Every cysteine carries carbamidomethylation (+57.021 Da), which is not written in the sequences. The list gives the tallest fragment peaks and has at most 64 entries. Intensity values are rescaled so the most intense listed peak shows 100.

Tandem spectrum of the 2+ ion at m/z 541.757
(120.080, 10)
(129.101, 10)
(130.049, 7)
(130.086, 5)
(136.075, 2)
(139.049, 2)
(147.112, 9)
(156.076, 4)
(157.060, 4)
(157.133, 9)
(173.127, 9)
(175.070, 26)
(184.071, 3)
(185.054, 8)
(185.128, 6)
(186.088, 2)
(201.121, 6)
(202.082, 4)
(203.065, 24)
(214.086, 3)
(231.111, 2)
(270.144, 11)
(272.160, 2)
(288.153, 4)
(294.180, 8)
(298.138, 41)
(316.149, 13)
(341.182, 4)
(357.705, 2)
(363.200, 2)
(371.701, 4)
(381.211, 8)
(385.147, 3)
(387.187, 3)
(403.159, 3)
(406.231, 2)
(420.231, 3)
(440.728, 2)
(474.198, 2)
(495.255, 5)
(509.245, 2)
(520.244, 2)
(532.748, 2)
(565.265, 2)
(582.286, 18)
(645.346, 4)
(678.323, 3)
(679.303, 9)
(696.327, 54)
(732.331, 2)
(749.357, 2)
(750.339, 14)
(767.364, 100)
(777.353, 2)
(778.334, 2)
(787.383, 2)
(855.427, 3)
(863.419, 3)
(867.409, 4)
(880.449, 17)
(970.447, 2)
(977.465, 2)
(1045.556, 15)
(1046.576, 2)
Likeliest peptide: DSLANSNSFK (very strong, 99%)
Precursor neutral mass: 1081.499 Da
Peak assignments:
(120.080, 10) "immonium F"
(129.101, 10) "y1-H2O"
(130.049, 7) "?"
(130.086, 5) "y1-NH3"
(136.075, 2) "?"
(139.049, 2) "?"
(147.112, 9) "y1"
(156.076, 4) "?"
(157.060, 4) "?"
(157.133, 9) "int. LA-CO"
(173.127, 9) "int. SL-CO"
(175.070, 26) "a2"
(184.071, 3) "int. NS-H2O"
(185.054, 8) "b2-H2O"
(185.128, 6) "int. LA"
(186.088, 2) "int. AN"
(201.121, 6) "int. SL"
(202.082, 4) "int. NS"
(203.065, 24) "b2"
(214.086, 3) "?"
(231.111, 2) "?"
(270.144, 11) "?"
(272.160, 2) "int. SLA"
(288.153, 4) "a3"
(294.180, 8) "y2"
(298.138, 41) "b3-H2O"
(316.149, 13) "b3"
(341.182, 4) "?"
(357.705, 2) "?"
(363.200, 2) "y3-H2O"
(371.701, 4) "?"
(381.211, 8) "y3"
(385.147, 3) "?"
(387.187, 3) "b4"
(403.159, 3) "int. NSNS"
(406.231, 2) "?"
(420.231, 3) "?"
(440.728, 2) "y8++"
(474.198, 2) "?"
(495.255, 5) "y4"
(509.245, 2) "?"
(520.244, 2) "?"
(532.748, 2) "parent-H2O++"
(565.265, 2) "y5-NH3"
(582.286, 18) "y5"
(645.346, 4) "?"
(678.323, 3) "y6-H2O"
(679.303, 9) "y6-NH3"
(696.327, 54) "y6"
(732.331, 2) "?"
(749.357, 2) "y7-H2O"
(750.339, 14) "y7-NH3"
(767.364, 100) "y7"
(777.353, 2) "?"
(778.334, 2) "?"
(787.383, 2) "?"
(855.427, 3) "?"
(863.419, 3) "y8-NH3"
(867.409, 4) "?"
(880.449, 17) "y8"
(970.447, 2) "?"
(977.465, 2) "?"
(1045.556, 15) "?"
(1046.576, 2) "?"

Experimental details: The sample was prepared from Caenorhabditis elegans. Proteins were cut into peptides with trypsin. Acquisition: HCD on Orbitrap Exploris 480.